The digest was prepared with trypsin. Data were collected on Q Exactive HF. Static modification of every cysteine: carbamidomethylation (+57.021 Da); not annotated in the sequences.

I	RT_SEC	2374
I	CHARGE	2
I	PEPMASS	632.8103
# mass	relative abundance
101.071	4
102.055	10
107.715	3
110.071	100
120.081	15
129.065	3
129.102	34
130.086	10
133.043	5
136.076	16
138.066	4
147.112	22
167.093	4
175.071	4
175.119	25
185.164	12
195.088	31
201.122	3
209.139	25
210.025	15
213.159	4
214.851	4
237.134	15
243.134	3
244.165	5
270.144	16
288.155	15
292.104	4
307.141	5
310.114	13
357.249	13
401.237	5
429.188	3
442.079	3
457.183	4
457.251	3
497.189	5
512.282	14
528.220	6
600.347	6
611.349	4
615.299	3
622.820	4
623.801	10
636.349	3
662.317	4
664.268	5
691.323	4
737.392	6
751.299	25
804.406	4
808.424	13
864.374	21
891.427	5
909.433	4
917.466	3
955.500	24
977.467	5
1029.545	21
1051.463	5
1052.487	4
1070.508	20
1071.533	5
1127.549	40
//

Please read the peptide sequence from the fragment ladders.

The precursor is at m/z 632.8103, its charge is 2+, and its neutral mass is 1263.606 Da.

With water plus a proton (19.018) as the starting point, the y ladder from the C-terminus reads:
y1 175.119: +156.101 = R
y? 636.349: +461.230 = residues not identified by this step
y? 737.392: +101.043 = T
y? 808.424: +71.032 = A
y? 955.500: +147.076 = F
y? 1127.549: +172.049 = possibly D + G
Going from the last y ion to the whole peptide (MH+): 137.06 = H

b series, read from the N-terminus, beginning at a proton (1.007):
b2 195.088: +194.081 = possibly G + H
b3 310.114: +115.026 = D
b4 457.183: +147.069 = F
b5 528.220: +71.037 = A

Between the cleavages of b 195.088 and y 1127.549, by the precursor mass: 57.02 = G

Together the steps give HGDFAT[461.230]R, with each open stretch written as its mass.

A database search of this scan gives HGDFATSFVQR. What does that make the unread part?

- SFVQ: calculated 461.227, observed 461.230
Whole peptide: calculated 1263.600 Da, measured 1263.606.

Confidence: firm
Explained peaks: 101.071 Imm-Q, 110.071 Imm-H, 120.081 Imm-F, 167.093 a2, 175.119 y1, 195.088 b2, 292.104 b3-H2O, 310.114 b3, 429.188 a4, 457.183 b4, 528.220 b5, 623.801 prec-H2O++, 636.349 y5, 737.392 y6, 808.424 y7, 955.500 y8, 1127.549 y10